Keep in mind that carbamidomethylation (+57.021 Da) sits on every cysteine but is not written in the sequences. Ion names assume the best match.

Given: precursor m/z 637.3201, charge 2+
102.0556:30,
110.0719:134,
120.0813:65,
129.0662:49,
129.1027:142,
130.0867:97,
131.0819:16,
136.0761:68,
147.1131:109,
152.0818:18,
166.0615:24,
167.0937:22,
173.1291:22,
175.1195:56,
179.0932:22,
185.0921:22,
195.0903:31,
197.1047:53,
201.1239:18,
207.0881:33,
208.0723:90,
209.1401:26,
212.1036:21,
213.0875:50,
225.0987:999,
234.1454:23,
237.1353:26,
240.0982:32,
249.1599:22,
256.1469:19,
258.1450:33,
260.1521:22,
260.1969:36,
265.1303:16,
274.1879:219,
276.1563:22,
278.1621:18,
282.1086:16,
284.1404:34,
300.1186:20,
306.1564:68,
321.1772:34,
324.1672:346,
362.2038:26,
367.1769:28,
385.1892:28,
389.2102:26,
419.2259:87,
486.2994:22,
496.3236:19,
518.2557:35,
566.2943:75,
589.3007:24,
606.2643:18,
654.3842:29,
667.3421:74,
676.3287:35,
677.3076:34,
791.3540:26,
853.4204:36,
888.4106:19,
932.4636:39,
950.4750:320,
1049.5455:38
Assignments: 110.0719 (Imm-H), 120.0813 (Imm-F), 129.1027 (y1-H2O), 130.0867 (y1-NH3), 147.1131 (y1), 197.1047 (a2), 207.0881 (b2-H2O), 209.1401 (internal HV-CO), 225.0987 (b2), 237.1353 (internal HV), 256.1469 (internal PW-CO), 284.1404 (internal PW), 306.1564 (b3-H2O), 324.1672 (b3), 362.2038 (y4), 367.1769 (internal PWT-H2O), 385.1892 (internal PWT), 419.2259 (y5), 566.2943 (y6), 667.3421 (y7), 853.4204 (y8), 932.4636 (y9-H2O), 950.4750 (y9), 1049.5455 (y10)
Suggested sequence: SHVPWTFGGGTK
P(correct): 99%
Formula: C59H84N16O16 | Theoretical neutral mass: 1272.6251 Da | Error: +0.4 ppm | Intensity explained: 68% | Bond coverage: 8 of 11 | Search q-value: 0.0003 | Observed mass: 1272.626 Da | Termini: one end was not made by the enzyme | Stretches of unproven order: S1-H2, G9-T11

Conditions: Peptides were produced with trypsin as the protease. The mass spectrometer used was Q Exactive HF, with HCD as the fragmentation method.